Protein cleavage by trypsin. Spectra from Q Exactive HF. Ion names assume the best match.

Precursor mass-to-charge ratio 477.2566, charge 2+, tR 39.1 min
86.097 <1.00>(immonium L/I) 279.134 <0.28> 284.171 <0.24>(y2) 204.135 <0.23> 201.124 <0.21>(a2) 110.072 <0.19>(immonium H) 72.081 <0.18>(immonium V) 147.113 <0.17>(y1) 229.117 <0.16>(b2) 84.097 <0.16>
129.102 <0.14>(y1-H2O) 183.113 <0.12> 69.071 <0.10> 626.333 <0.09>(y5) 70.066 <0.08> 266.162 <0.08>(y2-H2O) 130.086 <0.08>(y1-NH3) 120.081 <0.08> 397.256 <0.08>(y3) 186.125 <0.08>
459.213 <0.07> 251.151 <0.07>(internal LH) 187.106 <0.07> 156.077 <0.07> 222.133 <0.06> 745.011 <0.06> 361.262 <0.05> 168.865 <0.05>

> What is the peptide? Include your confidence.
IDVNDLHK
Estimated probability: 0.99

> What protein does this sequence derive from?
Amino acid ABC transporter, ATP-binding protein (SP_1242, A0A0H2UQ97), residues 6 to 13.

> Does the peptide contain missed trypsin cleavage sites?
No site was missed.

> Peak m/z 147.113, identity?
m/z 147.113 represents y1, namely the last residue (K), charge 1+.